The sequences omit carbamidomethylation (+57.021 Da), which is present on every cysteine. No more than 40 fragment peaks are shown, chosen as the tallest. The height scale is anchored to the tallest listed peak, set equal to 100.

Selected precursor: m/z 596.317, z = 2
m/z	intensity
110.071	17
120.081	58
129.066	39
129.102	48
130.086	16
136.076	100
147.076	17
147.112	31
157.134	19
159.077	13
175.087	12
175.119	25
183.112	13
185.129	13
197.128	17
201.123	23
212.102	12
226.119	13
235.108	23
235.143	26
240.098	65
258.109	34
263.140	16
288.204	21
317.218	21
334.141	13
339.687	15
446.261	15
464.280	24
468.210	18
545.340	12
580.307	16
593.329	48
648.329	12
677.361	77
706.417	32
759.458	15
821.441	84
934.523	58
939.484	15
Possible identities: {"EQIDIFEGIK": "99%"}
Modified residues: none | Monoisotopic mass: 1190.6183 Da | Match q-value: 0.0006 | Measured neutral mass: 1190.619 Da | Stretches of unproven order: E1-Q2, G8-I9
Fragment assignments: 147.112 (y1); 317.218 (y3); 446.261 (y4); 593.329 (y5); 706.417 (y6); 821.441 (y7); 934.523 (y8); 258.109 (b2); 129.102 (y1-H2O); 130.086 (y1-NH3); 240.098 (b2-H2O); 468.210 (b4-H2O); 334.141 (internal FEG); 120.081 (imm F)

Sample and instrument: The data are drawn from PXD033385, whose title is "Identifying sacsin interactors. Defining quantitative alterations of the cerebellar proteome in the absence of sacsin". The study's record names Homo sapiens and Mus musculus. The sample was digested using trypsin. For these spectra the fragmentation method was HCD.